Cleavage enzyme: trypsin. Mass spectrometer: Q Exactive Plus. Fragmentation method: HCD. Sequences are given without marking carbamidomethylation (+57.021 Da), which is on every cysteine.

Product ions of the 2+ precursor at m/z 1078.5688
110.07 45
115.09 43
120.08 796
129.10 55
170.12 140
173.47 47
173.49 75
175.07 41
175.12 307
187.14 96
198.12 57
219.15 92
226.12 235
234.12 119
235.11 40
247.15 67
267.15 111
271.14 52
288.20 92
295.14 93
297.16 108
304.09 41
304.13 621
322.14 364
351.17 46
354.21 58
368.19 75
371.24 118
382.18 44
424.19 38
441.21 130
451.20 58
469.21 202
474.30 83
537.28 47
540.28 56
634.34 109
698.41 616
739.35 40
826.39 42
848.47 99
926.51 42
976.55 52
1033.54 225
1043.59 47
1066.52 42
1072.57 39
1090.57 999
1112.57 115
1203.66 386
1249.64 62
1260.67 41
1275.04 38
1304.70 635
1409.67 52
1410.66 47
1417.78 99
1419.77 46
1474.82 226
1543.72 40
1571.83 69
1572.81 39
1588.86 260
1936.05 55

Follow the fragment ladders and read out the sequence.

Precursor m/z 1078.5688, charge 2+, neutral mass 2155.123 Da.

y series from the C-terminal end, starting value H2O + H+ (19.018):
y1 175.12: +156.10 = R
y2 288.20: +113.08 = L/I
y4 474.30: +186.10 = a gap, perhaps S + V
y5 634.34: +160.04 = C(+57.02)
y? 848.47: +214.13 = a gap, perhaps L/I + T
y? 1033.54: +185.07 = a gap, perhaps A + N, or G + Q
y? 1090.57: +57.03 = G
y? 1203.66: +113.09 = L/I
y? 1304.70: +101.04 = T
y? 1417.78: +113.08 = L/I
y? 1474.82: +57.04 = G
y? 1588.86: +114.04 = N
MH+ minus the last y ion: 567.27 = residues left unassigned

For the b series, read from the N-terminus and start from a proton (1.007):
b2 175.07: +174.06 = a gap consistent with S + S
b3 322.14: +147.07 = F
b4 469.21: +147.07 = F
b? 739.35: +270.14 = a gap, perhaps N + R

The complement of y 1588.86 lies 99.07 from b 469.21: V

Partial sequence: [174.06 Da]FFVNGLTLG[185.07 Da][214.13 Da]C[186.10 Da]LR. L is written for L/I.

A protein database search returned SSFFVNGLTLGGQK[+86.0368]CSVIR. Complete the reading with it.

174.06 Da is SS, whose residues add up to 174.064.
185.07 Da is GQ, whose residues add up to 185.080.
214.13 Da is K[+86.0368], whose residues add up to 214.132.
186.10 Da is SV, whose residues add up to 186.100.
Total: 2155.110 Da calculated, 2155.123 Da from the precursor.

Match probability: 90%
Assigned peaks: 1090.57 -> y9, 120.08 -> immonium F, 1304.70 -> y11, 304.13 -> b3-H2O, 1203.66 -> y10, 322.14 -> b3, 175.12 -> y1, 1588.86 -> y14, 1474.82 -> y13, 1033.54 -> y8, 469.21 -> b4, 441.21 -> a4, 267.15 -> internal FF-CO, 634.34 -> y5, 1417.78 -> y12, 848.47 -> y6, 295.14 -> internal FF, 288.20 -> y2, 219.15 -> internal FV-CO, 474.30 -> y4, 1571.83 -> y14-NH3, 247.15 -> internal FV, 451.20 -> b4-H2O, 271.14 -> internal VNG, 537.28 -> y9-NH3^2+, 382.18 -> internal SFF, 175.07 -> b2, 739.35 -> b7, 235.11 -> internal SF